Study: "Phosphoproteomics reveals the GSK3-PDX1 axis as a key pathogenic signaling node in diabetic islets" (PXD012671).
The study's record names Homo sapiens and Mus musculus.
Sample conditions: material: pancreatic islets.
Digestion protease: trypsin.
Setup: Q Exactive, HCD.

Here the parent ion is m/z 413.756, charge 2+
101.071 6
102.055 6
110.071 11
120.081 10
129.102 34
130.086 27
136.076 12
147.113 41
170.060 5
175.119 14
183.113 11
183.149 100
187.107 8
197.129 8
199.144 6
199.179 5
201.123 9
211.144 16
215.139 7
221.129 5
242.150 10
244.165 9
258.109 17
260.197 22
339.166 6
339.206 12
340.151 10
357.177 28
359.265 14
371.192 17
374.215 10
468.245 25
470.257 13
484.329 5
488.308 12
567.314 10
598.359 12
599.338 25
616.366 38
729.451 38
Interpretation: PIQEVLK, very likely
Mods: none; Calculated mass: 825.4960 Da; Share of listed intensity explained: 77%; Bond coverage: 6 of 6
Peak annotations:
101.071 6 Imm-Q
102.055 6 Imm-E
110.071 11 unassigned
120.081 10 unassigned
129.102 34 y1-H2O
130.086 27 y1-NH3
136.076 12 unassigned
147.113 41 y1
170.060 5 unassigned
175.119 14 unassigned
183.113 11 unassigned
183.149 100 a2
187.107 8 unassigned
197.129 8 unassigned
199.144 6 unassigned
199.179 5 unassigned
201.123 9 unassigned
211.144 16 b2
215.139 7 unassigned
221.129 5 unassigned
242.150 10 int. IQ
244.165 9 unassigned
258.109 17 int. QE
260.197 22 y2
339.166 6 int. QEV-H2O
339.206 12 b3
340.151 10 unassigned
357.177 28 int. QEV
359.265 14 y3
371.192 17 int. IQE
374.215 10 unassigned
468.245 25 b4
470.257 13 unassigned
484.329 5 unassigned
488.308 12 y4
567.314 10 b5
598.359 12 y5-H2O
599.338 25 y5-NH3
616.366 38 y5
729.451 38 y6